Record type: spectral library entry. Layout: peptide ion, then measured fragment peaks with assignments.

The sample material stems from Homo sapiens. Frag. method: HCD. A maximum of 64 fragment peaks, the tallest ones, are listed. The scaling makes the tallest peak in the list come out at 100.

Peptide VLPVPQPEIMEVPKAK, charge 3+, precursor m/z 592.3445
144.228/2
147.113/2 [y1]
154.414/2
169.134/52 [int PV-CO]
171.150/2
185.149/3
185.165/64 [a2]
193.049/2
197.128/25 [int PV]
198.123/16 [int PQ-CO]
199.107/2 [int PE-CO]
201.086/2
204.892/2
211.713/7
213.160/20 [b2]
218.115/2
218.150/3 [y2]
226.119/89 [int PQ]
226.155/8 [int PK]
227.102/6 [int PE]
240.098/2
261.091/2 [int ME]
295.176/3
297.191/2 [int PKA]
324.672/2
325.189/3 [int VPQ]
340.187/3 [int PEI]
401.729/3 [y7++]
411.198/2
422.240/10 [int PVPQ]
425.289/2 [y4-H2O]
443.298/38 [y4]
452.214/7 [int PQPE]
456.254/8
462.384/2
510.265/2
542.365/10 [y5]
565.299/4 [int PQPEI]
571.319/23 [y10++]
626.340/6 [y11-H2O++]
626.837/7 [y11-NH3++]
648.337/7 [int PVPQPE]
666.359/4
671.417/11 [y6]
683.873/59 [y12++]
710.799/2
733.409/7 [y13++]
761.416/4
782.437/2
802.451/17 [y7]
825.385/3
915.535/8 [y8]
924.465/8
995.531/2
1141.630/100 [y10]
1366.752/17 [y12]
1382.739/2
1660.926/3
Match probability: 0.99

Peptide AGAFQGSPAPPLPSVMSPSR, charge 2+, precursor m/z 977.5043
100.254/3
102.387/3
104.595/3
120.082/28 [immonium F]
142.047/3
156.078/4
175.120/4 [y1]
183.149/3
200.104/4 [b3]
211.113/3
227.104/3
251.105/5
276.135/11 [int FQ]
311.138/3
319.179/6 [a4]
347.173/7 [b4]
359.205/15 [y3]
368.156/3
384.153/12
386.097/3
388.163/6
404.197/3 [int GAFQ]
416.153/3
429.405/3
437.177/3
446.237/6 [y4]
455.193/12
456.125/3
456.190/3
475.231/3 [b5]
537.301/4
559.305/3
577.280/6 [y5]
584.320/24 [y11++]
584.815/13
601.276/12 [b7-H2O]
608.342/6
619.291/11 [b7]
716.357/4
770.359/4 [b9-NH3]
787.376/17 [b9]
789.399/7
806.443/6
806.605/3
860.430/31 [y8]
919.528/5
926.477/4
931.504/14
932.495/16
1070.541/4
1079.229/4
1145.616/18
1167.629/69 [y11]
1169.605/14
1238.658/6 [y12]
1335.718/100 [y13]
1423.740/4
1479.741/17
Match probability: 0.99